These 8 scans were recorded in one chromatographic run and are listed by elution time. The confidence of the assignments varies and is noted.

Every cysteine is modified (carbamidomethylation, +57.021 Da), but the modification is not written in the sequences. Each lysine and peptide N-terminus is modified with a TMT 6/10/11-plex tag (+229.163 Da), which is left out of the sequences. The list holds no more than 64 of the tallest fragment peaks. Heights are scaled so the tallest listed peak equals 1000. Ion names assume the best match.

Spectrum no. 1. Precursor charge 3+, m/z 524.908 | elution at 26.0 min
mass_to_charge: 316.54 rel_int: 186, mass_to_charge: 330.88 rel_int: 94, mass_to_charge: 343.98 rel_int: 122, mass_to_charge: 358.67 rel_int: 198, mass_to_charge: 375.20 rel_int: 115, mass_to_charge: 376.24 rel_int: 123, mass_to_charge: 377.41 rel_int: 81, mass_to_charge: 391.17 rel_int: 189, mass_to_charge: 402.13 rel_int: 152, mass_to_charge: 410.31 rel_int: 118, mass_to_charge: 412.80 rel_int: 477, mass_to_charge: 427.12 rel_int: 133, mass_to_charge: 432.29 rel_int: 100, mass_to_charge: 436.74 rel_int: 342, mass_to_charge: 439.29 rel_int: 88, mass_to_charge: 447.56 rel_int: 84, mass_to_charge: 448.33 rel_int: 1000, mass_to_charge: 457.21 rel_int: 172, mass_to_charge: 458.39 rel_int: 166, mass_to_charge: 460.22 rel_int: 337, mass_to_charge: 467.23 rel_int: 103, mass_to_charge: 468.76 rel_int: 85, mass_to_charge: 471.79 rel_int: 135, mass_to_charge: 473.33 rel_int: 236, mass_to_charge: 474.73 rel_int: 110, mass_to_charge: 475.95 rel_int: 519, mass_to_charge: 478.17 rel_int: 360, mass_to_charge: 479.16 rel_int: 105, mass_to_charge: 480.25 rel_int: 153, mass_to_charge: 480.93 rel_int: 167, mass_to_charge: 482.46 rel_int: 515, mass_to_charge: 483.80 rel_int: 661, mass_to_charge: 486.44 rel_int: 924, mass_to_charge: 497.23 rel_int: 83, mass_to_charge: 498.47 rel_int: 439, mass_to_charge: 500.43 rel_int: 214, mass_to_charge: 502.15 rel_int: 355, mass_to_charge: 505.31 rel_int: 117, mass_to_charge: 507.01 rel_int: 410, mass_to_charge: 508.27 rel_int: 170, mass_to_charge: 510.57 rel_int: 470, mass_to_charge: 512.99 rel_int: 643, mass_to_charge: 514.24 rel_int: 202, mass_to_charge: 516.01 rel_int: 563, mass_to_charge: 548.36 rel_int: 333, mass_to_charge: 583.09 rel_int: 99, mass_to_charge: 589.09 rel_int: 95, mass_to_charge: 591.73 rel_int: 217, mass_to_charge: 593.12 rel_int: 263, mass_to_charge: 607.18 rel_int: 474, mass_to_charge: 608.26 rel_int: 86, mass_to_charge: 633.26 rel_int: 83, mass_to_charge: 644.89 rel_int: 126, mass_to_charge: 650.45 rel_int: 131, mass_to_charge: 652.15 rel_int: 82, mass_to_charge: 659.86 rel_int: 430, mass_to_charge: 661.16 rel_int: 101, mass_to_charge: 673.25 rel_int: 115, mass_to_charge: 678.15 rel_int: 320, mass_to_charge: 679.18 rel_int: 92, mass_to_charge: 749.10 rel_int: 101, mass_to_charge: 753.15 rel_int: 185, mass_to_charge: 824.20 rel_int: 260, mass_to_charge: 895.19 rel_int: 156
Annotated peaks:
  375.20 y7++
  391.17 y3
  412.80 b6++
  448.33 b7++
  474.73 y10++ or b8-H2O++
  478.17 y4
  479.16 y4 isotope
  483.80 b8++
  548.36 b9++
  589.09 y12++ or y5-H2O
  591.73 b10++
  607.18 y5
  608.26 y5 isotope
  678.15 y6
  679.18 y6 isotope
  753.15 b5
  824.20 b6
  895.19 b7
Hits:
- S(ph)LDGAAAAESTDR	0.99
Formula: C57[13C]4H103N17[15N]O28P
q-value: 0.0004
Protein's organism: Mus musculus
Precursor neutral mass: 1571.702 Da

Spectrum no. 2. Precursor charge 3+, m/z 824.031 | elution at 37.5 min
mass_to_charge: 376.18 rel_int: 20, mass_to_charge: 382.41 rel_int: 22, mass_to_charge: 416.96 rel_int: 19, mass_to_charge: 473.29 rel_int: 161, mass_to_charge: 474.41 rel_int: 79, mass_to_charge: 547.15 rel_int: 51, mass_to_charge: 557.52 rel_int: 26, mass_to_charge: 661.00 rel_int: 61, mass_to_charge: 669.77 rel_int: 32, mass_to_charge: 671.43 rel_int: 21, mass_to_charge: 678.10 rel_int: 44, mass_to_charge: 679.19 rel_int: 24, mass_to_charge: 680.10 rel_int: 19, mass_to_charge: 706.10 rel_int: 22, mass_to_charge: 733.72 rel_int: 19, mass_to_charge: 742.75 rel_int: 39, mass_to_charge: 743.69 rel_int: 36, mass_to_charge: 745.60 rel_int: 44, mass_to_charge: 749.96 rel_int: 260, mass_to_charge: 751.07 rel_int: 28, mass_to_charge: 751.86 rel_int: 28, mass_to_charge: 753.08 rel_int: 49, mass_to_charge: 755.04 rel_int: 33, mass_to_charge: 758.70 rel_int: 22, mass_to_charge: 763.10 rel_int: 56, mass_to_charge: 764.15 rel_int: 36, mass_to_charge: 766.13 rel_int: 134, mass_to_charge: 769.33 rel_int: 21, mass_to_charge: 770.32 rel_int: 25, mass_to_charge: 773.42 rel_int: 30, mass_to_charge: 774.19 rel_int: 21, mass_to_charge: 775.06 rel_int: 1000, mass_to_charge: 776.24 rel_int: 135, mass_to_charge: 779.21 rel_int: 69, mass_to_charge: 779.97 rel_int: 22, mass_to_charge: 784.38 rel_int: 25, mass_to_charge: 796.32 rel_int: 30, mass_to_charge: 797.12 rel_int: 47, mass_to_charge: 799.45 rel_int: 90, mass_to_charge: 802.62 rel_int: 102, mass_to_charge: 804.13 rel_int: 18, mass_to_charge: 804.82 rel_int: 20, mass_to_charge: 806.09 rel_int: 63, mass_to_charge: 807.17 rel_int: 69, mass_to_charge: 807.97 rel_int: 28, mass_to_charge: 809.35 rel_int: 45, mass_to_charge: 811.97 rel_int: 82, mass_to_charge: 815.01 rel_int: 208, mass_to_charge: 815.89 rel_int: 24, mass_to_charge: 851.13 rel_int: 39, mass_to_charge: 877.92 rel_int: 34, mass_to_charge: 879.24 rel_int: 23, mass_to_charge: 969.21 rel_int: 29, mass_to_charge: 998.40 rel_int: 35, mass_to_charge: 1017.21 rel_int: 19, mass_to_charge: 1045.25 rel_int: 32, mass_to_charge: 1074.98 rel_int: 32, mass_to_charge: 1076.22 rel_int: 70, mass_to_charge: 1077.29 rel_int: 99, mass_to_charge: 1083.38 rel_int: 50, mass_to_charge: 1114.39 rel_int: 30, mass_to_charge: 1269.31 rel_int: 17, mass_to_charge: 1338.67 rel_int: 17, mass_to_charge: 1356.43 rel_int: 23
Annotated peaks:
  769.33 y15-H3PO4++
  1114.39 y10
Hits:
- EAFEEM(ox)EGTSPSS(ph)PPHSVAR	0.80
- EAFEEM(ox)EGTSPS(ph)SPPHSVAR	0.05
Protein's organism: Mus musculus
Precursor neutral mass: 2469.071 Da

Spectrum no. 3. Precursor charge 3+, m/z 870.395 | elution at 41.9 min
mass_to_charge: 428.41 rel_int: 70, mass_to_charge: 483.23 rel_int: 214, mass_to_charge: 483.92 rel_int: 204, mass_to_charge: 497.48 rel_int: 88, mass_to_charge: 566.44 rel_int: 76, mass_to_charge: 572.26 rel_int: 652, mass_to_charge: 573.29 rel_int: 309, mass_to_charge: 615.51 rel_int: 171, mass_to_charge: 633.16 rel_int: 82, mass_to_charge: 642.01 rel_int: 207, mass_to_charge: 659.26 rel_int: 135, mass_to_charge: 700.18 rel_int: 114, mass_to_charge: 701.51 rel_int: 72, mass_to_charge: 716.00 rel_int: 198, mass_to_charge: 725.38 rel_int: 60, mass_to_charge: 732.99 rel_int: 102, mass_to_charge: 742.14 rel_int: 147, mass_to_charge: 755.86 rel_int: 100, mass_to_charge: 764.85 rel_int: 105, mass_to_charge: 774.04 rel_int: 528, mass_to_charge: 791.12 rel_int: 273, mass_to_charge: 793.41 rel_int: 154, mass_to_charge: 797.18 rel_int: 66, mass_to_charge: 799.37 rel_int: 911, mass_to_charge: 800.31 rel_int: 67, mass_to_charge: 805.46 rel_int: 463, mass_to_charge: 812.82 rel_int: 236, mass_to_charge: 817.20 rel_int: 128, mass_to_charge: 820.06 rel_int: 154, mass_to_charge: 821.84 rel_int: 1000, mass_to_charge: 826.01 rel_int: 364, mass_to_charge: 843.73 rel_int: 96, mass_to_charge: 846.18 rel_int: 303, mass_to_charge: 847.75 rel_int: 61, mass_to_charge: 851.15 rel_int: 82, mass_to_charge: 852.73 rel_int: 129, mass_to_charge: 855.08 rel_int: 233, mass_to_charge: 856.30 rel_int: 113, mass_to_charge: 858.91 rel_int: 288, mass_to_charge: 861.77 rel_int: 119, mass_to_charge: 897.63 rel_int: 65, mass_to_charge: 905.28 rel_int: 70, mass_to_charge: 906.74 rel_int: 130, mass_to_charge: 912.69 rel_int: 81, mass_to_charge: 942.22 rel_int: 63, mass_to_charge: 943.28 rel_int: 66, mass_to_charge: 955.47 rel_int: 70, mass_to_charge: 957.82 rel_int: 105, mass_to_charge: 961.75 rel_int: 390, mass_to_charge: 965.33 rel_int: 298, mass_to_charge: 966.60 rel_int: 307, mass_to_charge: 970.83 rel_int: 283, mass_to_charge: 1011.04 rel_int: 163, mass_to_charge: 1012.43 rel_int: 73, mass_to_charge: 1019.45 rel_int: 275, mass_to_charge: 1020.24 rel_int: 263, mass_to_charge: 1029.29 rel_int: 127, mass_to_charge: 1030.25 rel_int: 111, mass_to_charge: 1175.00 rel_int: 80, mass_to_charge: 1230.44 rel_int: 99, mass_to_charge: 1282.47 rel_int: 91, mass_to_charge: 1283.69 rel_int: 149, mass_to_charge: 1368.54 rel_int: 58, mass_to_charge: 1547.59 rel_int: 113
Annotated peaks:
  428.41 b5++
  483.23 y10++
  572.26 y6
  573.29 y6 isotope
  615.51 y12++
  642.01 b10-H3PO4++
  659.26 b3
  700.18 y7
  742.14 y14++
  774.04 b12-H3PO4++
  791.12 y15++
  906.74 b15-H3PO4++
  942.22 b6
  955.47 b15++
  965.33 y10
  1019.45 b16++
  1029.29 b7
  1175.00 b20++
  1282.47 b10-H3PO4
Hits:
- EHYPVSSPSS(ph)PS(ph)PPAQPGGVSR	0.75
- EHYPVSSPS(ph)SPS(ph)PPAQPGGVSR	0.15
- EHYPVSS(ph)PSSPS(ph)PPAQPGGVSR	0.05
Protein's organism: Mus musculus
Precursor neutral mass: 2608.163 Da

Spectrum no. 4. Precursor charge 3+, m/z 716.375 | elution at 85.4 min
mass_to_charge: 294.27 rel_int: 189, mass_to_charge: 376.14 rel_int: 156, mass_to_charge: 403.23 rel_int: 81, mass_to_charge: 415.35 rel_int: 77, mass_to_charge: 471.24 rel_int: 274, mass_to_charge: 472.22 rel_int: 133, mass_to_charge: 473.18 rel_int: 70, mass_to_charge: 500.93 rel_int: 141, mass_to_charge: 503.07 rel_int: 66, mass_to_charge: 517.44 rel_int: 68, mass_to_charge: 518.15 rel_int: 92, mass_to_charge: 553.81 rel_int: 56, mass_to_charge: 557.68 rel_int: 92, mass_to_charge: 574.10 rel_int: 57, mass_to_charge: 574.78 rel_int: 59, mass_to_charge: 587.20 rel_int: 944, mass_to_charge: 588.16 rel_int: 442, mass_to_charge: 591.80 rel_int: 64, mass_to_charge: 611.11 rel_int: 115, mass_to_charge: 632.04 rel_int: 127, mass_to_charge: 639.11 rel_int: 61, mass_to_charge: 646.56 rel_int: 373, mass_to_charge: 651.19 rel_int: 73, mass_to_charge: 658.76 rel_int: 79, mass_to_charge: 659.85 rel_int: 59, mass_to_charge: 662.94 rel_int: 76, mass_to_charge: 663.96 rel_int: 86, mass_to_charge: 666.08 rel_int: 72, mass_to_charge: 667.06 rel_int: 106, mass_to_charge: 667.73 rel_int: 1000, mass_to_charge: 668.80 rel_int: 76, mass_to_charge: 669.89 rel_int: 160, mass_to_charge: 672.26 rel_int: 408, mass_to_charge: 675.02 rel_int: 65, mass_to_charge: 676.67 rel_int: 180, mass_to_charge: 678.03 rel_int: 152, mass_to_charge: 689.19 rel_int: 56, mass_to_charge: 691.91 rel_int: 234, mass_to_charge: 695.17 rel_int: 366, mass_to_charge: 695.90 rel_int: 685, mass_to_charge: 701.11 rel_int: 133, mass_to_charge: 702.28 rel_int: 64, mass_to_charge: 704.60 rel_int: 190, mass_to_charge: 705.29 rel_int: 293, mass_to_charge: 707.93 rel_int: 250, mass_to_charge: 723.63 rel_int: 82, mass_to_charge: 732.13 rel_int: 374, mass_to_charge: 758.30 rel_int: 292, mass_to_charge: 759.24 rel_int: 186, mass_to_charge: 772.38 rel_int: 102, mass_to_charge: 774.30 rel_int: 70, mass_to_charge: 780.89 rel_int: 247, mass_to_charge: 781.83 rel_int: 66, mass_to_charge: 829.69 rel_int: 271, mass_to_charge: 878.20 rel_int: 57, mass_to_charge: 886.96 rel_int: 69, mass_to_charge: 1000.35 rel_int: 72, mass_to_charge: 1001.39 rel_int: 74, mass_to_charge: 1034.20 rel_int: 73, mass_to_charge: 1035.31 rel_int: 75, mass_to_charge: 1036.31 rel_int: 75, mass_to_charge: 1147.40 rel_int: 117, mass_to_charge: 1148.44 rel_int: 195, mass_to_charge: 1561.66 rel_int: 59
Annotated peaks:
  294.27 y3++
  376.14 y1
  415.35 y6++
  471.24 b3
  500.93 y8++
  518.15 b8++
  553.81 b10-H3PO4++
  557.68 y9++
  574.10 b9++
  587.20 y3
  588.16 y3 isotope
  639.11 b5
  646.56 b12-H3PO4++
  675.02 b13-H3PO4++
  695.17 b12++
  701.11 y4
  702.28 y4 isotope
  723.63 b13++
  732.13 b14-H3PO4++
  758.30 y5
  759.24 y5 isotope
  780.89 b14++
  1000.35 y8
  1034.20 b8
  1147.40 b9
  1561.66 y13-H2O
Hits:
- GIAPAS(ph)PMLGNAGNPNK	0.99
Formula: C84[13C]8H154N23[15N]2O29PS
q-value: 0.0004
Protein's organism: Mus musculus
Precursor neutral mass: 2146.103 Da

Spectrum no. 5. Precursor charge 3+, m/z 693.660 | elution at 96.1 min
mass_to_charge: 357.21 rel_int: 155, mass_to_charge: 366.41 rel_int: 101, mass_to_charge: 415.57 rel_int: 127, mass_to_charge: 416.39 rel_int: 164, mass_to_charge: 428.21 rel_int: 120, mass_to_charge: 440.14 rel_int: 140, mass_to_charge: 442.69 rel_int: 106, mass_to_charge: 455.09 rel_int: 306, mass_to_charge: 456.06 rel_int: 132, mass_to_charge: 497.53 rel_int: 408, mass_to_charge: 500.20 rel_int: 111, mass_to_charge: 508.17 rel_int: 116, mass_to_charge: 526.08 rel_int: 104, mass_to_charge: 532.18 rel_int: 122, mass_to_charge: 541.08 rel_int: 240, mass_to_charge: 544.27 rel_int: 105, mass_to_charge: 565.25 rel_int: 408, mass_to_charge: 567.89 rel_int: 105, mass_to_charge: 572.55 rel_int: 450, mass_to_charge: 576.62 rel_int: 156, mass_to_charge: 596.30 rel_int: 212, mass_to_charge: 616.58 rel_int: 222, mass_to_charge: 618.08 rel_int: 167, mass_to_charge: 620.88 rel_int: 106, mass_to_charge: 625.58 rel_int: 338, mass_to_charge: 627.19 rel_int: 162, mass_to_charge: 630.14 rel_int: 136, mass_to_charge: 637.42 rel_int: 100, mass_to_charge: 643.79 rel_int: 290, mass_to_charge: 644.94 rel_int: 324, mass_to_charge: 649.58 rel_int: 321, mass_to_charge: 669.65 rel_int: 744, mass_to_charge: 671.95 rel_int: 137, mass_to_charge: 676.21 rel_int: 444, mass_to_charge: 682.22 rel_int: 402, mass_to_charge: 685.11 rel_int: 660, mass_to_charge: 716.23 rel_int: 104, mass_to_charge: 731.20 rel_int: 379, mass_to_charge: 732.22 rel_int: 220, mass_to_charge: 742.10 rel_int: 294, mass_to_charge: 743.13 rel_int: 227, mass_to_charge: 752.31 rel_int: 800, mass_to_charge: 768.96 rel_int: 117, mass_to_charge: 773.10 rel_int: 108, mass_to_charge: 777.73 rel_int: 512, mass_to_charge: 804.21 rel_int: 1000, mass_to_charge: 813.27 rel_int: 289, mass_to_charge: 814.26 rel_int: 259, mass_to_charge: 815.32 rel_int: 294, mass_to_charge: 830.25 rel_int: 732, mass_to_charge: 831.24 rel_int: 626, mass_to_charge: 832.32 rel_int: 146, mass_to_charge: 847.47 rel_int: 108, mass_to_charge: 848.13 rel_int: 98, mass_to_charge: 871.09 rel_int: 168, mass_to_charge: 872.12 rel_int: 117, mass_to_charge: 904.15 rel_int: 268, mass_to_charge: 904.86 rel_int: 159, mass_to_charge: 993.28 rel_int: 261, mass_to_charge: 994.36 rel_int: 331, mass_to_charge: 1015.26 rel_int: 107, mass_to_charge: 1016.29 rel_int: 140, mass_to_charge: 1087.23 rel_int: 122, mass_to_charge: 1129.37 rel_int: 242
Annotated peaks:
  455.09 y3
  500.20 y8++
  526.08 y4
  541.08 b7++
  618.08 b3
  625.58 y10++ or y11-H3PO4++
  627.19 y5
  669.65 b9++
  682.22 y12-H3PO4++
  731.20 b4 or y12++
  742.10 y6
  777.73 b11++
  830.25 b5
  847.47 b13-H3PO4++
  871.09 y7
  872.12 y7 isotope
  993.28 b6
Hits:
- DCLLVYSQEDTAS(ph)LR	0.95
Formula: C82[13C]4H141N21[15N]O33PS
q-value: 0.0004
Precursor neutral mass: 2077.958 Da

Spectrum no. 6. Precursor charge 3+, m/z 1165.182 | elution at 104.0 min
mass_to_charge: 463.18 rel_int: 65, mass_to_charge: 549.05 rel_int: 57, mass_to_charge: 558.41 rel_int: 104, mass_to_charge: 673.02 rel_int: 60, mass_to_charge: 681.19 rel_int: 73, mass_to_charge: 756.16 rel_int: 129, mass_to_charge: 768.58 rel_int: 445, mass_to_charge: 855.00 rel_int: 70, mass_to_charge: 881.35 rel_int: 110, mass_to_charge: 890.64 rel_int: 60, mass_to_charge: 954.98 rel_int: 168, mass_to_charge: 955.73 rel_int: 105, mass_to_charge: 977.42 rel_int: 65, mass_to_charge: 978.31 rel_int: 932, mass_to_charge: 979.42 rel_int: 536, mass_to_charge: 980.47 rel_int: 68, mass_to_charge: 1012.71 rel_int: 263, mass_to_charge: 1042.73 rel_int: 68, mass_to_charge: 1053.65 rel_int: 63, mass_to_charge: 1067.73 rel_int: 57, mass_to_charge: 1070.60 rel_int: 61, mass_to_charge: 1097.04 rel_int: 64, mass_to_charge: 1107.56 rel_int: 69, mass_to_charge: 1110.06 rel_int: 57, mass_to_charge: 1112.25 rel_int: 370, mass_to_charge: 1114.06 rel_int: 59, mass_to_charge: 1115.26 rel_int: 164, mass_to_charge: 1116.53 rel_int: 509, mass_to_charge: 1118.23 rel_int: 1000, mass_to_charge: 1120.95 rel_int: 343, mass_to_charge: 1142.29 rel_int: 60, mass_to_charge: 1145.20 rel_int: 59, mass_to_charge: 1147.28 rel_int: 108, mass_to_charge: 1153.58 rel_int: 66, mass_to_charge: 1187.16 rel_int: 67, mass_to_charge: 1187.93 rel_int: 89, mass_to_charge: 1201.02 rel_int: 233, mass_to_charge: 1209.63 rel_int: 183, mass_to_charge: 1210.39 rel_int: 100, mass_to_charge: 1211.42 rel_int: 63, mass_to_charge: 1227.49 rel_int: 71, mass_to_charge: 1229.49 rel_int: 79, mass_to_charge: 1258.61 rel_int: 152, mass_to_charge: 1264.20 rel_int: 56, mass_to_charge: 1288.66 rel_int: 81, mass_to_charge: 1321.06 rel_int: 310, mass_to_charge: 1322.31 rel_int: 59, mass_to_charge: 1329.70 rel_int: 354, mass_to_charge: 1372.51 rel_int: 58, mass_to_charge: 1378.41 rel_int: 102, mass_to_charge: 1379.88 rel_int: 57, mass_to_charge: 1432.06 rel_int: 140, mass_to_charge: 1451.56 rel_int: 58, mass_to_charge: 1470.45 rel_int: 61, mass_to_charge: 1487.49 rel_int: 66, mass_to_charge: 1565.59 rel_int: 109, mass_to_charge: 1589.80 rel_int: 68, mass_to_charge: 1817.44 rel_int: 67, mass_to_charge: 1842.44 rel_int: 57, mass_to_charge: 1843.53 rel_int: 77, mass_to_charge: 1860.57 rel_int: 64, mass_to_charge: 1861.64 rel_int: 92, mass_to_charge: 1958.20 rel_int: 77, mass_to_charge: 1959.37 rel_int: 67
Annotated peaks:
  463.18 y2
  558.41 y8++
  681.19 y4
  756.16 b6-H3PO4
  768.58 y12++
  881.35 y6
  890.64 y14++
  954.98 y15++
  978.31 y7
  979.42 y7 isotope
  1012.71 y16++
  1042.73 b17-H2O++
  1097.04 b8
  1115.26 y8
  1209.63 b20-H3PO4++
  1258.61 b20++
  1321.06 y21++
  1372.51 b11-H3PO4
  1378.41 y22++
  1432.06 b24-H3PO4++
  1470.45 b11
  1487.49 b12-H3PO4
  1843.53 b14
  1860.57 b15-H3PO4
Hits:
- SGPTS(ph)DNEEEDDEEDGSYLHPSLFASK	0.40
- S(ph)GPTSDNEEEDDEEDGSYLHPSLFASK	0.30
- SGPT(ph)SDNEEEDDEEDGSYLHPSLFASK	0.25
Protein's organism: Mus musculus
Precursor neutral mass: 3492.524 Da

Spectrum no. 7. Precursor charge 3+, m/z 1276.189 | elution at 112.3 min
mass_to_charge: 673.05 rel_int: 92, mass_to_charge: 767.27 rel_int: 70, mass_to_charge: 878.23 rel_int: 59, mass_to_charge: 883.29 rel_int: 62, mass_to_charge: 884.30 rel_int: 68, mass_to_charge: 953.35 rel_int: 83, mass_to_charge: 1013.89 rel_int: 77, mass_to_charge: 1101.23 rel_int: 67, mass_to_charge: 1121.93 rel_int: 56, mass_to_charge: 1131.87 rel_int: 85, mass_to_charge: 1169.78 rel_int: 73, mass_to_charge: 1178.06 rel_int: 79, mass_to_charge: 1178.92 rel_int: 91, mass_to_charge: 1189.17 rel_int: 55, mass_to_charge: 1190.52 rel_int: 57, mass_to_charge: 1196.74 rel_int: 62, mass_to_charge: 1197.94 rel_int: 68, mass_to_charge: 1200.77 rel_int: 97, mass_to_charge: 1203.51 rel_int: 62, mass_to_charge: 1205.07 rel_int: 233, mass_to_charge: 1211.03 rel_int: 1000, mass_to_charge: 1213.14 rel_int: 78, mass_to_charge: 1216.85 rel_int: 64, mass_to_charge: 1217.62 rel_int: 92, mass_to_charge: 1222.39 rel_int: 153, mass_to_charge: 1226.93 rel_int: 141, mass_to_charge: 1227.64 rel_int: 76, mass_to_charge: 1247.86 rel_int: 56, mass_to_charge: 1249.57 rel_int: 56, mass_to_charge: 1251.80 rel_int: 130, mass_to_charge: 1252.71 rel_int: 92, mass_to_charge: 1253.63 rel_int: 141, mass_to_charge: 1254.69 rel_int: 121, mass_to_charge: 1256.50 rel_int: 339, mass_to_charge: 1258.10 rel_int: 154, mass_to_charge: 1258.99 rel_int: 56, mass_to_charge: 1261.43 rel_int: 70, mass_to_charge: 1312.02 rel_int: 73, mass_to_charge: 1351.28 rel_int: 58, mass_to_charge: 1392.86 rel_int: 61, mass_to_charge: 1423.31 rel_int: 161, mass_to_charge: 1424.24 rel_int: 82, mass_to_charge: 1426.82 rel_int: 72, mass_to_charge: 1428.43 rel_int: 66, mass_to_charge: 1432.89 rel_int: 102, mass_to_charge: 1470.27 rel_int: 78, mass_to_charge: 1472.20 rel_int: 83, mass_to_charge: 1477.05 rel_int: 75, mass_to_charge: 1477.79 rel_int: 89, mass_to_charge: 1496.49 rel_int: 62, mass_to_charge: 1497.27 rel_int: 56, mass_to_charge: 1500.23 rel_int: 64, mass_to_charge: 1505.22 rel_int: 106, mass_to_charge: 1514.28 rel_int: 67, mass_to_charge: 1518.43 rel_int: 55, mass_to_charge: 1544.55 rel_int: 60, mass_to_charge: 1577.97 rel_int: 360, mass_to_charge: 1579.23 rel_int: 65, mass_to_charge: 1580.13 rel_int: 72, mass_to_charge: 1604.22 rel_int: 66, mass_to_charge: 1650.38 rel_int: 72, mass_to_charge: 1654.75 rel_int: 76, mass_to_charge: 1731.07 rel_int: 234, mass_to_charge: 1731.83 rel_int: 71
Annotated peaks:
  767.27 y7
  883.29 b7
  953.35 y9
  1258.10 b21++
Hits:
- GAELGPEPLELS(ph)DS(ph)GDDAGWEDEDADTEPAHGR	0.60
Precursor neutral mass: 3825.545 Da

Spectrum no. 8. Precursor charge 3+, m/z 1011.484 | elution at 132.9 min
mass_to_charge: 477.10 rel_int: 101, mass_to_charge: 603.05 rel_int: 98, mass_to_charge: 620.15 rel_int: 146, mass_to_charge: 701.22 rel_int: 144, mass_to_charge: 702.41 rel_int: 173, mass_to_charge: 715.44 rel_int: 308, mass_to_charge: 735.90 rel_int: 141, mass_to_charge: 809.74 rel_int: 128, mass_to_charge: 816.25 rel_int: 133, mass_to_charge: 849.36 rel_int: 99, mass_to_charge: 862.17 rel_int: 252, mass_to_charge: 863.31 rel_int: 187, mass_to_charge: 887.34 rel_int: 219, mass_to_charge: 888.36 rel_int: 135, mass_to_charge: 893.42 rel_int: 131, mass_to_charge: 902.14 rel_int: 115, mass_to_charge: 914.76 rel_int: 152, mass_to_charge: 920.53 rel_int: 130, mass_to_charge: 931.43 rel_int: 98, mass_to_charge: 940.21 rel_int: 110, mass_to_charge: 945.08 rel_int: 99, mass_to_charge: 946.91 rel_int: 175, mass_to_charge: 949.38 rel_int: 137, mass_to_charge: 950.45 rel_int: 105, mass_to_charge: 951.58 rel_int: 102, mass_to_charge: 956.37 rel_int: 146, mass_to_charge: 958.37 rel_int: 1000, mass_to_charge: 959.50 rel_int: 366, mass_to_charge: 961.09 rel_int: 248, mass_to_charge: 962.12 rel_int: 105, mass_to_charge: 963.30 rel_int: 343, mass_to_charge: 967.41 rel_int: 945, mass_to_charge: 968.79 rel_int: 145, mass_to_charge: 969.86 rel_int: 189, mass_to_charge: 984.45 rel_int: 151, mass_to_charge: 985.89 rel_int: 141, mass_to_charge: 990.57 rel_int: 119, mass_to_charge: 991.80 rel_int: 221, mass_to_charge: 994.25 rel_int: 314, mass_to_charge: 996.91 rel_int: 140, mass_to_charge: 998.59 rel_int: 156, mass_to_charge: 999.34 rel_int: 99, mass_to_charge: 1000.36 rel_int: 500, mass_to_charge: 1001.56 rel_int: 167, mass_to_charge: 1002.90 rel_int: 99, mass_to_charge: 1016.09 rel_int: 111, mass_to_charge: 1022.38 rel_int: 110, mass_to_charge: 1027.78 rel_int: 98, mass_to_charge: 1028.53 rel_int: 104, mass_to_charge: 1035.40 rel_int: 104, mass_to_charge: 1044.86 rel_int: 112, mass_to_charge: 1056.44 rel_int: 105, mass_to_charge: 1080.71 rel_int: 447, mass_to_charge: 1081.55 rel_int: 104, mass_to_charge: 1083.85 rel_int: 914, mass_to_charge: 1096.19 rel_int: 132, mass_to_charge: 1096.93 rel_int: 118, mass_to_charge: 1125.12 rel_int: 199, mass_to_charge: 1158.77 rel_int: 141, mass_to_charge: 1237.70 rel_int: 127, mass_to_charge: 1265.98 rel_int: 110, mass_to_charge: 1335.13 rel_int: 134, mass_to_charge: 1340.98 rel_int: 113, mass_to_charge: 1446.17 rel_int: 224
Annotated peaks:
  477.10 y2
  701.22 y4
  715.44 b5
  816.25 y5
  887.34 y6
  888.36 y6 isotope
  931.43 b7-H2O
  949.38 b7
  950.45 b7 isotope
  1000.36 y7
Hits:
- TSALLFSS(ph)DEEDQWNIADSHTK	0.55
- TSALLFS(ph)SDEEDQWNIADSHTK	0.30
Protein's organism: Mus musculus
Precursor neutral mass: 3031.430 Da

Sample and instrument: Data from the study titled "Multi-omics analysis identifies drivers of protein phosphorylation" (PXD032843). The sample analysed here came from Mus musculus. Urea lysis, reduction/alkylation, Lys-C/trypsin digestion, TMT16plex (heart, kidney) or TMT11plex (liver) labelling with pooled reference channel, Fe-NTA phosphopeptide enrichment; nanoLC on Orbitrap Eclipse/Lumos, SPS-MS3, FAIMS. Conditions of this sample: strain: Collaborative Cross strains (mixed in multiplex); material: liver; treatment: fasted 6 hours; extract: Fe-NTA phosphopeptide enrichment; multiplexed samples: male and female mice of 58 Collaborative Cross strains plus pooled reference. The digesting enzyme was trypsin. MS2 fragmentation method: CID. Fragments were measured at unit resolution, so match them within 0.5 m/z.